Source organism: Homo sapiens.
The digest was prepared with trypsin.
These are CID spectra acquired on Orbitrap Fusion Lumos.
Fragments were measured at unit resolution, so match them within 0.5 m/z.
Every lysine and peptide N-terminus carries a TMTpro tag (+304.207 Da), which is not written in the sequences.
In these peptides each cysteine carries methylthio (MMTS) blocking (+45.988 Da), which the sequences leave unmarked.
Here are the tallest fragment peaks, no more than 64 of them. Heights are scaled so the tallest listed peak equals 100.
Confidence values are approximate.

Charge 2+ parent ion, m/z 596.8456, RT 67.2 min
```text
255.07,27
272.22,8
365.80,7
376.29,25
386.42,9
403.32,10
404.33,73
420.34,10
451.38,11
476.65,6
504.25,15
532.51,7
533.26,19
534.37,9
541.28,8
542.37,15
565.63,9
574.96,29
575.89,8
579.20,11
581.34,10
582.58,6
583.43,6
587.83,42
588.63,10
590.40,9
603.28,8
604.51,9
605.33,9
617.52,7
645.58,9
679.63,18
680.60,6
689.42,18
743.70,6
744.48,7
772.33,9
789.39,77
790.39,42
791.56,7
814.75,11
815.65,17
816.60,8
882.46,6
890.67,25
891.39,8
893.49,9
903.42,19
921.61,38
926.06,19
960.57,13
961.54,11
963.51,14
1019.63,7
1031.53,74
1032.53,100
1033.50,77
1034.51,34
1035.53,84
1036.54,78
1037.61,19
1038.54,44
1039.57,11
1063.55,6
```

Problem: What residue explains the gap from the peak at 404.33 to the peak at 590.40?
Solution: Gap 186.07: tryptophan (W), residue mass 186.08.

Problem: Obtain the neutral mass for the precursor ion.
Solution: Subtract 1.00728 from the m/z and multiply the result by 2: 1191.677 Da.

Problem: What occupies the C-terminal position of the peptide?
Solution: The residue is arginine (R).

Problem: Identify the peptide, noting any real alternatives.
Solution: VWVTMPR (confident)

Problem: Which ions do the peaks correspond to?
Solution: y2+ (272.22) | a1+ (376.29) | y3+ (403.32) | b1+ (404.33) | y4+ (504.25) | p-H2O++ (587.83) | b2+ (590.40) | y5+ (603.28) | b3+ (689.42) | y6+ (789.39) | a5+ (893.49) | b5-H2O+ (903.42) | b5+ (921.61)

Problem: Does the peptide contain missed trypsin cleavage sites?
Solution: None.

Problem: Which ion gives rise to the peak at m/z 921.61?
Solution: That peak, m/z 921.61, is b5+: the first 5 residues (VWVTM), charge 1+.

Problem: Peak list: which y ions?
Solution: y2, y3, y4, y5 and y6.